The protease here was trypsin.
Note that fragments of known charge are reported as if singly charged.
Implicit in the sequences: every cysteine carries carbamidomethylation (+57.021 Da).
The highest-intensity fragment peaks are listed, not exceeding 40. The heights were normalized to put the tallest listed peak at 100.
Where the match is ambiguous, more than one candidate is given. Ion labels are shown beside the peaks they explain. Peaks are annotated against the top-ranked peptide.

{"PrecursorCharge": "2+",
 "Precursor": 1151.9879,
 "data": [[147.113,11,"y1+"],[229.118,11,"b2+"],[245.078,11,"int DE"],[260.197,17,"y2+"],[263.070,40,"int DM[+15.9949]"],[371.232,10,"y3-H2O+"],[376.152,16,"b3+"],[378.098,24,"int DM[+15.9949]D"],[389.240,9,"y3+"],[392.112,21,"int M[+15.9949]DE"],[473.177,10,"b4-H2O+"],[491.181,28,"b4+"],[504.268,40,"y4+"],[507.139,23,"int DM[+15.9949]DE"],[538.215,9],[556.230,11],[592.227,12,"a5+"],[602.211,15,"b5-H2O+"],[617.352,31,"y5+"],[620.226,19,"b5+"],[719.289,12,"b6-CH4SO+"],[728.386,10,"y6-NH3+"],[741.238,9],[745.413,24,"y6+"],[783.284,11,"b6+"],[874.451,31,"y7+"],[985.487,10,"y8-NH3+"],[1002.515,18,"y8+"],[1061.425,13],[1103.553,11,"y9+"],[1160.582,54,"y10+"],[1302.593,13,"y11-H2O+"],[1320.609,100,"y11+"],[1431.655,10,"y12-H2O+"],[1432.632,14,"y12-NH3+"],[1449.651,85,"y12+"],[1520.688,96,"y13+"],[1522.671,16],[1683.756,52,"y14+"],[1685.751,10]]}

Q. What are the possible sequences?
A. LDM[+15.9949]DEYAECGTQEQIDEIK
How sure: 99%

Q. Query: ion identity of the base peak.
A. The signal at m/z 1320.609 corresponds to y11+, namely the last 11 residues (CGTQEQIDEIK), charge 1+.

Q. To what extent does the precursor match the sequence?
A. Taking 1151.9881 as the calculated m/z, the error equals -0.2 ppm.